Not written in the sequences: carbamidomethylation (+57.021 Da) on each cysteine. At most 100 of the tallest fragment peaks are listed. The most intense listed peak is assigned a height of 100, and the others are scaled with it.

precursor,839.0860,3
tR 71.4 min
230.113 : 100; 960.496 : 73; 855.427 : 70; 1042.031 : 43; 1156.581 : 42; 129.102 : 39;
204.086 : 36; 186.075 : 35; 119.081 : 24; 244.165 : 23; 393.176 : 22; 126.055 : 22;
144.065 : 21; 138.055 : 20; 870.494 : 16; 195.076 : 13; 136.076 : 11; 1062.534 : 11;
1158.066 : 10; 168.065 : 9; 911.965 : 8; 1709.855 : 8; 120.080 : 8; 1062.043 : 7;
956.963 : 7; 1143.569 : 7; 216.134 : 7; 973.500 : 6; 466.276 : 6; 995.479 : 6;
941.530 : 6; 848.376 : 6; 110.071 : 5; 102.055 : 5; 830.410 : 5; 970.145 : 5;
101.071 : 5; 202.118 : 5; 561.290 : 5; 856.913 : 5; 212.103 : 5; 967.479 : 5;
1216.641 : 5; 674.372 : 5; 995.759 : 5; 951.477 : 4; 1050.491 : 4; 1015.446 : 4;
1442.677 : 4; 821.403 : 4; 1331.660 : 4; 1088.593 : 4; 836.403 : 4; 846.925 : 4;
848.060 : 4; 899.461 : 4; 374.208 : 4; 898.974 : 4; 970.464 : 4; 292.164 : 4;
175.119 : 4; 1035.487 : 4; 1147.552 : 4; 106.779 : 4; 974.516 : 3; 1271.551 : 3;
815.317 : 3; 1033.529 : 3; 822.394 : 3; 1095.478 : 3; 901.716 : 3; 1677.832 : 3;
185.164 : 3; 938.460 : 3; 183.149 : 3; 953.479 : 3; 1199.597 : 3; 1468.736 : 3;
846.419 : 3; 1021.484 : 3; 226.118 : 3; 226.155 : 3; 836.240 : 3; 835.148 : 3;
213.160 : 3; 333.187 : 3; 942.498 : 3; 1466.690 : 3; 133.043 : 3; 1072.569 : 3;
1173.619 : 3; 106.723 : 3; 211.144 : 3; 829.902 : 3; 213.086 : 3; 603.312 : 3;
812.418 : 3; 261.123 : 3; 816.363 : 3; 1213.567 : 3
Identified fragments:
101.071 imm(Q)
102.055 imm(E)
110.071 imm(H)
120.080 imm(F)
129.102 y1-H2O
136.076 imm(Y)
138.055 HexNAc fragment
144.065 HexNAc fragment
168.065 HexNAc-2H2O
183.149 int. PL-CO
185.164 int. VL-CO
186.075 HexNAc-H2O
202.118 a2
204.086 HexNAc
211.144 int. PL
212.103 b2-H2O
213.086 b2-NH3
213.160 int. VL
226.155 y2-H2O
230.113 b2
244.165 y2
261.123 int. YP
374.208 int. YPL
393.176 b3
561.290 y5
603.312 b5
674.372 y6
846.419 y16-H2O²⁺
846.925 y16-NH3²⁺
855.427 y16²⁺
870.494 y8
911.965 y17²⁺
941.530 y9
951.477 y18-H2O²⁺
960.496 y18²⁺
970.464 b18²⁺
1033.529 y19-NH3²⁺
1042.031 y19²⁺
1088.593 y10
1156.581 Y0²⁺
1216.641 y11
1331.660 y12
1442.677 b13
1468.736 y13
1709.855 y16
Proposed peptide: TQYPLPGSHDQFAPVLSTEPK plus O-linked sugar of composition HexNAc1 (+203.079 Da), site not determined, 0.90
Neutral mass: 2514.236 Da

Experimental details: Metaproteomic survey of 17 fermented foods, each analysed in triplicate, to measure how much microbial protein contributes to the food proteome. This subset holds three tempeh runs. Recorded for this sample: material: tempeh; extract: SDS lysate, S-Trap tryptic peptides. Protease for the digest: trypsin. These are HCD spectra acquired on Orbitrap Exploris 480.